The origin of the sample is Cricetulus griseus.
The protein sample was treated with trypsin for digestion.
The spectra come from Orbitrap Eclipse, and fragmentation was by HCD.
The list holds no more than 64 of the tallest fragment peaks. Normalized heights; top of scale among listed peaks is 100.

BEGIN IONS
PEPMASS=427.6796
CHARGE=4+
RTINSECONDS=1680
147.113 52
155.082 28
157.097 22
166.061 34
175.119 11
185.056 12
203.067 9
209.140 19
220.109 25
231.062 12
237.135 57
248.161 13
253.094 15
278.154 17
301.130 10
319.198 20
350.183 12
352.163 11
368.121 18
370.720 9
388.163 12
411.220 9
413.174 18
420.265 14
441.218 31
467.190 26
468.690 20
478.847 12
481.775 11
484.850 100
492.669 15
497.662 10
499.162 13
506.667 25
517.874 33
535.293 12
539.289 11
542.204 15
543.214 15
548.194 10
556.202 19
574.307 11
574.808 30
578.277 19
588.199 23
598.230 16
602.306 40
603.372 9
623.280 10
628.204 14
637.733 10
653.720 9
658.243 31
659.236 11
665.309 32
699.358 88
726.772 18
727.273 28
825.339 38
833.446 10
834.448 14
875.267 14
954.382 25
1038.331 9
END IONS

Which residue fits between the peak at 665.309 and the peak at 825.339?
The gap equals 160.030 and corresponds to cysteine (C) with carbamidomethylation, which has a residue mass of 160.031.

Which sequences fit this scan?
GVVHDDMEC(+57.02)SHYMK [99%]

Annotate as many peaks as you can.
y1 147.113, b2 157.097, y2 278.154, internal-VHD 352.163, internal-HDD 368.121, internal-SHY 388.163, y6^2 413.174, y3 441.218, internal-VHDD 467.190, y7-H2O^2 468.690, y11^3 484.850, internal-HDDM 499.162, y12^3 517.874, y8^2 543.214, internal-C(+57.02)SHY 548.194, y4 578.277, b6 623.280, y10^2 658.243, y5 665.309, y11^2 726.772, y11^2 isotope 727.273, y6 825.339, y7 954.382

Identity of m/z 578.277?
Ion: y4. m/z: 578.277. Corresponds to the last 4 residues (HYMK), charge 1+.